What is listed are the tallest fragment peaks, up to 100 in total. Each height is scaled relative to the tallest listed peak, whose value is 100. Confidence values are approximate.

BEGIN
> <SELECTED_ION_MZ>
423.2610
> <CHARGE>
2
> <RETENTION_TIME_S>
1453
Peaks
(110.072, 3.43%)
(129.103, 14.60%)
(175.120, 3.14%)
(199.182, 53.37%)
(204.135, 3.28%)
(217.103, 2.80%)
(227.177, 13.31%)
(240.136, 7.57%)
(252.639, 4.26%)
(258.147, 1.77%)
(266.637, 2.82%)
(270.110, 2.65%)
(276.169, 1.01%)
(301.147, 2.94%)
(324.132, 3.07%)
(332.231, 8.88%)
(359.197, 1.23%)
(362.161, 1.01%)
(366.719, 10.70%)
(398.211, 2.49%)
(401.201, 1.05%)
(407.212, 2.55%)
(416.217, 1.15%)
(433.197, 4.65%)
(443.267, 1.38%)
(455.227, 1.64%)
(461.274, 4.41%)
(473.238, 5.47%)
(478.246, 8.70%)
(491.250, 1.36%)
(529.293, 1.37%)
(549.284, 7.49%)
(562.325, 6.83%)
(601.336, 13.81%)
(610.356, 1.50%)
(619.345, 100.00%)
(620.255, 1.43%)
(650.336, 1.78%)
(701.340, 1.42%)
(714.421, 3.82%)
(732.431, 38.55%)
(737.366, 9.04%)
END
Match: ILGTEKGK - 0.99
Modified residues: none; Formula: C37H68N10O12; Calculated mass: 844.5018 Da; Precursor error: +6.7 ppm; Measured neutral mass: 844.507 Da; Order taken from the database: G7-K8
Peaks accounted for:
204.135,y2
332.231,y3
461.274,y4
562.325,y5
619.345,y6
732.431,y7
366.719,y7++
227.177,b2
129.103,y1-H2O
443.267,y4-H2O
601.336,y6-H2O
714.421,y7-H2O
199.182,a2
240.136,internal-EK-H2O
258.147,internal-EK
359.197,internal-TEK
416.217,internal-GTEK

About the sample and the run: The origin of the sample is Homo sapiens. The peptides result from digestion with trypsin. Ion dissociation was performed by HCD.